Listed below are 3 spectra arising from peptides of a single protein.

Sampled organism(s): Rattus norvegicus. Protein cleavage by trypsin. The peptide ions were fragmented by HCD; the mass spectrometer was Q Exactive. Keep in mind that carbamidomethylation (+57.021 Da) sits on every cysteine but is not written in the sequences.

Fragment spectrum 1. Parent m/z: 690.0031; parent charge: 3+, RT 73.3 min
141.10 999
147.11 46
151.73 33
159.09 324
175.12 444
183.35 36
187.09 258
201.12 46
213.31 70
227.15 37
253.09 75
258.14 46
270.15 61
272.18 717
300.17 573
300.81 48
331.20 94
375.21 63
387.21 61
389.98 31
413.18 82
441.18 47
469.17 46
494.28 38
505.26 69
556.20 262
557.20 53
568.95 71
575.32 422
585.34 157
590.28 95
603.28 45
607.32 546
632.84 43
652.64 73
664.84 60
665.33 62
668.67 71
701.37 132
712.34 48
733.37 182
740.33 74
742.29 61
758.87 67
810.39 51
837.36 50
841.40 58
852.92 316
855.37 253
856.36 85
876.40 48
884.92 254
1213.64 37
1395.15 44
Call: LWSTDHDPEM(+15.99)VRPALER 99%
Assignments:
141.10 999 unassigned
147.11 46 unassigned
151.73 33 unassigned
159.09 324 imm W
175.12 444 y1
183.35 36 unassigned
187.09 258 unassigned
201.12 46 unassigned
213.31 70 unassigned
227.15 37 unassigned
253.09 75 internal-DH
258.14 46 unassigned
270.15 61 unassigned
272.18 717 a2
300.17 573 b2
300.81 48 unassigned
331.20 94 unassigned
375.21 63 unassigned
387.21 61 b3
389.98 31 unassigned
413.18 82 unassigned
441.18 47 unassigned
469.17 46 internal-TDHD
494.28 38 y8²⁺
505.26 69 unassigned
556.20 262 unassigned
557.20 53 unassigned
568.95 71 unassigned
575.32 422 y10-CH4SO²⁺
585.34 157 y5
590.28 95 y15³⁺
603.28 45 b5
607.32 546 y10²⁺
632.84 43 unassigned
652.64 73 unassigned
664.84 60 y11²⁺
665.33 62 unassigned
668.67 71 prec-CH4SO³⁺
701.37 132 y12-CH4SO²⁺
712.34 48 a6
733.37 182 y12²⁺
740.33 74 b6
742.29 61 unassigned
758.87 67 unassigned
810.39 51 unassigned
837.36 50 b7-H2O
841.40 58 y14²⁺
852.92 316 y15-CH4SO²⁺
855.37 253 b7
856.36 85 unassigned
876.40 48 y15-NH3²⁺
884.92 254 y15²⁺
1213.64 37 y10
1395.15 44 unassigned

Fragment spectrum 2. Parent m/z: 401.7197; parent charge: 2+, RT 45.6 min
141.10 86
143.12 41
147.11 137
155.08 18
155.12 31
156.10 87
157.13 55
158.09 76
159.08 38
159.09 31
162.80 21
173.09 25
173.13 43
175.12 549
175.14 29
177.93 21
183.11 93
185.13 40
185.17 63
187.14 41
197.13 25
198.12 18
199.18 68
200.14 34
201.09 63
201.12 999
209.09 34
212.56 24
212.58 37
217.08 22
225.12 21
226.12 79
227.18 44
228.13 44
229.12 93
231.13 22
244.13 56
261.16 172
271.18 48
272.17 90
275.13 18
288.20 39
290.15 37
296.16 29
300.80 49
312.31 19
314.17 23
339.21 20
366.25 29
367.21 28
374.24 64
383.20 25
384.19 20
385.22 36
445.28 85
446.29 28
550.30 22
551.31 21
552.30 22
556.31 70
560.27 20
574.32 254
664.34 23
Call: DIEALNK 95%
Assignments:
141.10 86 unassigned
143.12 41 unassigned
147.11 137 y1
155.08 18 unassigned
155.12 31 unassigned
156.10 87 unassigned
157.13 55 internal-AL-CO
158.09 76 unassigned
159.08 38 unassigned
159.09 31 unassigned
162.80 21 unassigned
173.09 25 internal-EA-CO
173.13 43 unassigned
175.12 549 unassigned
175.14 29 unassigned
177.93 21 unassigned
183.11 93 unassigned
185.13 40 internal-AL
185.17 63 unassigned
187.14 41 unassigned
197.13 25 unassigned
198.12 18 unassigned
199.18 68 unassigned
200.14 34 internal-LN-CO
201.09 63 internal-EA
201.12 999 a2
209.09 34 unassigned
212.56 24 unassigned
212.58 37 unassigned
217.08 22 unassigned
225.12 21 unassigned
226.12 79 unassigned
227.18 44 unassigned
228.13 44 internal-LN
229.12 93 b2
231.13 22 unassigned
244.13 56 y2-NH3
261.16 172 y2
271.18 48 unassigned
272.17 90 unassigned
275.13 18 unassigned
288.20 39 unassigned
290.15 37 unassigned
296.16 29 unassigned
300.80 49 unassigned
312.31 19 unassigned
314.17 23 unassigned
339.21 20 unassigned
366.25 29 unassigned
367.21 28 unassigned
374.24 64 y3
383.20 25 unassigned
384.19 20 unassigned
385.22 36 unassigned
445.28 85 y4
446.29 28 unassigned
550.30 22 unassigned
551.31 21 unassigned
552.30 22 unassigned
556.31 70 y5-H2O
560.27 20 unassigned
574.32 254 y5
664.34 23 unassigned

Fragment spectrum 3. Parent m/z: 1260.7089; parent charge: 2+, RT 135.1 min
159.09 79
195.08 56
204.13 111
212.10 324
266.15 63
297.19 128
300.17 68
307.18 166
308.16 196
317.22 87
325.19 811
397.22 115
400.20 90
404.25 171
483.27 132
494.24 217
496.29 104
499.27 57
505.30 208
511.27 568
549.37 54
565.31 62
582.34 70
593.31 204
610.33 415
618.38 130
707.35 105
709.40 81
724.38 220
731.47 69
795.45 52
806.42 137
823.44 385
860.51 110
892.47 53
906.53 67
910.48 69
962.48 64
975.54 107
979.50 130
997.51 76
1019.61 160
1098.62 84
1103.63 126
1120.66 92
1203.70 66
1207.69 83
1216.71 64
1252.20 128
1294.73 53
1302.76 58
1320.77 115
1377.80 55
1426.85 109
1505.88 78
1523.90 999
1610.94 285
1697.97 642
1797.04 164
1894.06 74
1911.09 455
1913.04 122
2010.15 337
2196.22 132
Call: NPLWVNVSSPPLLKDELLTSLGK 99%
Assignments:
159.09 79 imm W
195.08 56 b2-NH3
204.13 111 y2
212.10 324 b2
266.15 63 unassigned
297.19 128 a3
300.17 68 internal-LW
307.18 166 b3-H2O
308.16 196 b3-NH3
317.22 87 y3
325.19 811 b3
397.22 115 internal-PLW
400.20 90 internal-WVN
404.25 171 y4
483.27 132 a4
494.24 217 b4-NH3
496.29 104 internal-PLWV
499.27 57 internal-WVNV
505.30 208 y5
511.27 568 b4
549.37 54 internal-PPLLK
565.31 62 unassigned
582.34 70 a5
593.31 204 b5-NH3
610.33 415 b5
618.38 130 y6
707.35 105 b6-NH3
709.40 81 internal-PLWVNV
724.38 220 b6
731.47 69 y7
795.45 52 a7
806.42 137 b7-NH3
823.44 385 b7
860.51 110 y8
892.47 53 b8-H2O
906.53 67 unassigned
910.48 69 b8
962.48 64 unassigned
975.54 107 y9
979.50 130 b9-H2O
997.51 76 b9
1019.61 160 unassigned
1098.62 84 y20²⁺
1103.63 126 y10
1120.66 92 unassigned
1203.70 66 unassigned
1207.69 83 unassigned
1216.71 64 y11
1252.20 128 prec-NH3²⁺
1294.73 53 unassigned
1302.76 58 unassigned
1320.77 115 unassigned
1377.80 55 unassigned
1426.85 109 y13
1505.88 78 unassigned
1523.90 999 y14
1610.94 285 y15
1697.97 642 y16
1797.04 164 y17
1894.06 74 y18-NH3
1911.09 455 y18
1913.04 122 unassigned
2010.15 337 y19
2196.22 132 y20

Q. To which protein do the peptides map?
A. Aldo-keto reductase family 1 member D1 (Akr1d1, P31210).

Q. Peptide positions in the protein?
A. LWSTDHDPEMVRPALER (87-103), NPLWVNVSSPPLLKDELLTSLGK (227-249), DIEALNK (298-304).

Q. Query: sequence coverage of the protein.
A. 47 of 326 residues, which is 14%.